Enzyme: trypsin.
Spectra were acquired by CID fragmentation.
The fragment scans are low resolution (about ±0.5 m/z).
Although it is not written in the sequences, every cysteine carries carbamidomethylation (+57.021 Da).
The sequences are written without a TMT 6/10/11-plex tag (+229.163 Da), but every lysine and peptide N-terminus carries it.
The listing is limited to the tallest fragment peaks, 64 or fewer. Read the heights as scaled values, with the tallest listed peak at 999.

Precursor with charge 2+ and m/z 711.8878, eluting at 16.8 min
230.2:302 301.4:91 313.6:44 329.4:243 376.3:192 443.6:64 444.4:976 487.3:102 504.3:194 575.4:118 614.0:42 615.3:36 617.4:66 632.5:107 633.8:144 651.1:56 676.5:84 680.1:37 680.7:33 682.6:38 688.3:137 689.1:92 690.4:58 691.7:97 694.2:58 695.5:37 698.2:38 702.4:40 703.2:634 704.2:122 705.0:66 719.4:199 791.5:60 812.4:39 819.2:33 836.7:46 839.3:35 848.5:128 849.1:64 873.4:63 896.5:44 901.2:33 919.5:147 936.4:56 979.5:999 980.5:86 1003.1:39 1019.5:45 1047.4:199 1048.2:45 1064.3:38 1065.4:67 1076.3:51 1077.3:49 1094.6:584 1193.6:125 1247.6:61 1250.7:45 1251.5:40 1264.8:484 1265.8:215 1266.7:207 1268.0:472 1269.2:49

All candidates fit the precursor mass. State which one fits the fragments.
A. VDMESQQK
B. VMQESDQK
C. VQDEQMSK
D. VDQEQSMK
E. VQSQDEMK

A (VDMESQQK). How many b and y ions match? 14 for A, 6 for B, 4 for C, 6 for D and 4 for E.

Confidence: 99%
Marked peaks: y(6) at 979.5, b(2) at 444.4, p-H2O^2 at 703.2, y(7) at 1094.6, b(1) at 329.4, b(7) at 1047.4, y(4) at 719.4, y(2) at 504.3, y(1) at 376.3, b(6) at 919.5, y(5) at 848.5, b(3) at 575.4, y(3) at 632.5, y(2)-NH3 at 487.3, a(1) at 301.4, y(6)+i at 980.5, b(5) at 791.5, a(7) at 1019.5, y(4)-NH3 at 702.4